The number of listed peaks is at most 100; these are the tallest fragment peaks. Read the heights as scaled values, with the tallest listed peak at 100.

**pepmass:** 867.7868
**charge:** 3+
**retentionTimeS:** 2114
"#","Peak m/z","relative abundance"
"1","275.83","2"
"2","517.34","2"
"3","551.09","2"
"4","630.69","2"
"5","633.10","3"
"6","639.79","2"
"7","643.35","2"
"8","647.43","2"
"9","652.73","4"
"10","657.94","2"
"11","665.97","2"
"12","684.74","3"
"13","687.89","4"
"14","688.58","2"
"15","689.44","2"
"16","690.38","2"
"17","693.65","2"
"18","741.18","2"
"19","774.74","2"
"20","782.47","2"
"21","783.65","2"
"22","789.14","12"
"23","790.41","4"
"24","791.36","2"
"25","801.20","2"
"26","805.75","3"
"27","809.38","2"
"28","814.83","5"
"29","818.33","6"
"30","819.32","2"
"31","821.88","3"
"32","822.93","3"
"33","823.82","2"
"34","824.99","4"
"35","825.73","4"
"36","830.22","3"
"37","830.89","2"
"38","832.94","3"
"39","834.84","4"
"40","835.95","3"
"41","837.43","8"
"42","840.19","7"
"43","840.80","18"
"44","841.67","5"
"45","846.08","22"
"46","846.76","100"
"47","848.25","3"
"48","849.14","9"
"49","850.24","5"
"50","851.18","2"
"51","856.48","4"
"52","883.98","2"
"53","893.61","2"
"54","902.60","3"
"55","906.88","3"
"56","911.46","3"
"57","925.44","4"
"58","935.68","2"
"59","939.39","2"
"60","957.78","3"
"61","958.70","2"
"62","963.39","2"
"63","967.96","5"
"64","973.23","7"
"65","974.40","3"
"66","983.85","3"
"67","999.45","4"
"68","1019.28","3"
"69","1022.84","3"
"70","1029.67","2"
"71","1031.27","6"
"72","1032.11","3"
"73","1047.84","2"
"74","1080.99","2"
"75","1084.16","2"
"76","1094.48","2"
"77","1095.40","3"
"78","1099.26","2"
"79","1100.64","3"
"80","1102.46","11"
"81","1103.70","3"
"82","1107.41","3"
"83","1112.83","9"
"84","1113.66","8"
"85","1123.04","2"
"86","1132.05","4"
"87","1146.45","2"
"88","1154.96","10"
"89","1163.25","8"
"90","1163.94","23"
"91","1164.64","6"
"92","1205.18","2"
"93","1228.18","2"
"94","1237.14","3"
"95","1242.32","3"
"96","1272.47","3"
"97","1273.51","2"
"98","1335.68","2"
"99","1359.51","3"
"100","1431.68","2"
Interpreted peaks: 789.14: y7, 973.23: y9, 1102.46: y10, 1272.47: y12, 1359.51: y13, 837.43: y17 2+, 1031.27: y20 2+, 1112.83: y21 2+, 1163.25: y22 2+, 275.83: b2, 1242.32: b11, 693.65: b13 2+, 814.83: b15 2+, 906.88: b17 2+, 1107.41: b21 2+, 1154.96: b22-H2O 2+ or y22-NH3 2+, 974.40: y9 isotope, 1273.51: y12 isotope
Suggested sequence: M[+15.9949]KTYQLM[+15.9949]ATAASGIEAITGNELKK (very high, 99%)
Modified residues: oxidation on M1 and oxidation on M7; Elemental formula: C111H189N29O38S2; Monoisotopic mass: 2600.3190 Da; Mass error: +7.5 ppm; Share of listed intensity explained: 20%; Backbone bonds with an ion: 11 of 23; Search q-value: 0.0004; Protein: Putative N6-adenine-specific DNA methylase (C8U37_10954, A0A2T5IKE1); Location: 1-24; Protein's organism: Trichococcus patagoniensis; Residues whose order the peaks leave open: M1-K2, Q5-M7, A8-A11, A16-I17, T18-E21, L22-K24

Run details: The sample was prepared from Trichococcus patagoniensis. Conditions of this sample: strain: DSM 18806T; material: cells; treatment: growth at 0 °C; extract: French press lysate, in-gel tryptic digest; fraction: gel slice c. The digesting enzyme was trypsin. Fragmentation was carried out by CID, with LTQ Orbitrap as the instrument. Fragments were measured at unit resolution, so match them within 0.5 m/z.